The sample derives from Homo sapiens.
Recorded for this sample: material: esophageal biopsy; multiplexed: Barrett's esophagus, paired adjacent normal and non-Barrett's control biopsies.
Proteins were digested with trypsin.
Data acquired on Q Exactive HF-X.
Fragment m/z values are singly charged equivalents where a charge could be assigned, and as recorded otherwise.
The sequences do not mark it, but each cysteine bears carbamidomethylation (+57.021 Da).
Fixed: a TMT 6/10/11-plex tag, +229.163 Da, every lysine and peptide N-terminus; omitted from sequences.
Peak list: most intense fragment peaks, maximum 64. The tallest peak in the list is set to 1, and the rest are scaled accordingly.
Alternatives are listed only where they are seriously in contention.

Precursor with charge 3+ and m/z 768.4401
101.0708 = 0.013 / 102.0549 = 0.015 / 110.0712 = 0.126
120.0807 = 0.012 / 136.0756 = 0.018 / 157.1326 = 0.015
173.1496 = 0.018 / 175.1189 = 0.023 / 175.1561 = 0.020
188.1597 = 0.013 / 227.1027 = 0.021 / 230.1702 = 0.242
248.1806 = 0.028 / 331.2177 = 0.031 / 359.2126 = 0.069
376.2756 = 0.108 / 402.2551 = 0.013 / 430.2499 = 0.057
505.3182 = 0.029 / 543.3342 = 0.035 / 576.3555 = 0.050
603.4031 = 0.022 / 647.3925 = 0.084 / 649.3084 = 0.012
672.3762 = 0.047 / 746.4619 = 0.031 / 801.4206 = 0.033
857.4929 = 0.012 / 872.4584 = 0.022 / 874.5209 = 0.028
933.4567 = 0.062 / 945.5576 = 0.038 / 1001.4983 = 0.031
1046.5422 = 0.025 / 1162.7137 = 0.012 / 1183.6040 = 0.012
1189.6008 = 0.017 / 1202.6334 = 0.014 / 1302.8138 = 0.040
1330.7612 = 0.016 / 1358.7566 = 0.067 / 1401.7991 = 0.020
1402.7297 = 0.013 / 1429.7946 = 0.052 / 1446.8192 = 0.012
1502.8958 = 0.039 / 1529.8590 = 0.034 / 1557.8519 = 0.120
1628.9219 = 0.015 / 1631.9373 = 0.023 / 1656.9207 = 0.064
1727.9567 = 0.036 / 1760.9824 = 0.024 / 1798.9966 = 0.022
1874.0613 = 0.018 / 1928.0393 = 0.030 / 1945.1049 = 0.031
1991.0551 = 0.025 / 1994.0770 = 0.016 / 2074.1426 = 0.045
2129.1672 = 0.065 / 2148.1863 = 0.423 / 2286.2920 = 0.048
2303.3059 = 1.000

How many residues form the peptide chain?
Residues: 15.

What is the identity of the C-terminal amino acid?
K, that is, lysine.

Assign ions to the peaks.
immonium Q 101.0708
immonium E 102.0549
cleaved tag 230.1702
a1 331.2177
b1 359.2126
y1 376.2756
a2 402.2551
b2 430.2499
y2 505.3182
b3 543.3342
y3 576.3555
y4 647.3925
b4 672.3762
y5 746.4619
b5 801.4206
y6-NH3 857.4929
b6 872.4584
y6 874.5209
y7 945.5576
b7 1001.4983
y8 1302.8138
a8 1330.7612
b8 1358.7566
a9 1401.7991
b9 1429.7946
y10 1502.8958
a10 1529.8590
b10 1557.8519
a11 1628.9219
y11 1631.9373
b11 1656.9207
b12 1727.9567
y12 1760.9824
b13 1798.9966
y13 1874.0613
b14 1928.0393
y14 1945.1049
precursor 2303.3059

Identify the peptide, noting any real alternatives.
EALEEAEKAQVAAEK (confidence 0.99)